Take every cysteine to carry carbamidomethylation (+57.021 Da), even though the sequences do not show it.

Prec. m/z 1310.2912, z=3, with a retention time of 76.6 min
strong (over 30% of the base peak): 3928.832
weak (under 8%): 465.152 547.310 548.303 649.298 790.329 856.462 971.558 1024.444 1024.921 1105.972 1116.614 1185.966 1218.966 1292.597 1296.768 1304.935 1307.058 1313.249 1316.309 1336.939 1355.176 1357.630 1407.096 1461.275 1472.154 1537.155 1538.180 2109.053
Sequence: SMTGGSVGHAMNQNYDGLNIYGDEVTTFIPNVGQVSR
Certainty: 60%
Runners-up: another sequence or form - 40%
Identified fragments: 856.462 -> y8; 1116.614 -> y10; 2109.053 -> y19; 1024.444 -> b20++; 1105.972 -> b21++; 1407.096 -> b27++; 1537.155 -> b29++; 1472.154 -> b28-NH3++

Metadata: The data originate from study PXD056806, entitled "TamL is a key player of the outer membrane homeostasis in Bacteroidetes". Sample organism: Flavobacterium johnsoniae. Recorded for this sample: medium: CYE medium. The proteins had been digested by trypsin. Instrument used: timsTOF Pro.